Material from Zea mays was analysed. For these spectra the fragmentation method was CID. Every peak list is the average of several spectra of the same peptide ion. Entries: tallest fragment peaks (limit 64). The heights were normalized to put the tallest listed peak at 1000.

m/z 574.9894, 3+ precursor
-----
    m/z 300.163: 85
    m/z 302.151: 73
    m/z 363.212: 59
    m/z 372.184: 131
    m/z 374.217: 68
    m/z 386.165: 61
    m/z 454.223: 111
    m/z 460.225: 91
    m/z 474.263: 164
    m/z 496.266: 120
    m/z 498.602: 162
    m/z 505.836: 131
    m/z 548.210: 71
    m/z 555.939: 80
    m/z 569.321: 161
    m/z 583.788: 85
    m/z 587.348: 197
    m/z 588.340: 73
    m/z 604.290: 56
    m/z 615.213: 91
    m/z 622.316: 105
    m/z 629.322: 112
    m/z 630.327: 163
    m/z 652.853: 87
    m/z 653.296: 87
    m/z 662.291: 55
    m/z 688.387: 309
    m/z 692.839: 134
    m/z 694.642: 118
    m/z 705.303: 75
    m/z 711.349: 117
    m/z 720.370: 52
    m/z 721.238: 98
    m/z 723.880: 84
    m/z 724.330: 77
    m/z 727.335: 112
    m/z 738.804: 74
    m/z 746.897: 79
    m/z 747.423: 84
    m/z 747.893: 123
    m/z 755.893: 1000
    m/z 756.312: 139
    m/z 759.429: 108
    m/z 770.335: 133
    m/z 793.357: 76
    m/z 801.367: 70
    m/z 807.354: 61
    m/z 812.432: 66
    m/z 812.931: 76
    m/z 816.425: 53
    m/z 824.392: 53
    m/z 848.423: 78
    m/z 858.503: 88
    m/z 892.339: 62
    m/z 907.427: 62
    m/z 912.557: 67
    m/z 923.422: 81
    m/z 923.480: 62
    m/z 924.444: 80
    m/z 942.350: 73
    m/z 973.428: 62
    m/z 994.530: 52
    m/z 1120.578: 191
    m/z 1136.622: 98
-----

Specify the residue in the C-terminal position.
R, that is, arginine.

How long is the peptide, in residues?
It has 16 residues.

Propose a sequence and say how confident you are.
{"VLPGVHN(deam)FVATLIEGR": "99%"}

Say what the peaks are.
755.893 [y14²⁺]; 688.387 [y6]; 587.348 [y5]; 1120.578 [y10]; 474.263 [y4]; 569.321 [precursor-NH3³⁺]; 629.322 [y11²⁺]; 759.429 [y7]; 1136.622 [b11]; 858.503 [y8]; 653.296 [int(PGVHN(deam)F)]; 746.897 [y14-H2O²⁺]; 848.423 [b8-NH3]; 812.931 [y15²⁺+i]; 812.432 [y15²⁺]

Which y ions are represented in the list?
y4, y5, y6, y7, y8, y10, y11, y14 and y15.

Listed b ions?
b11.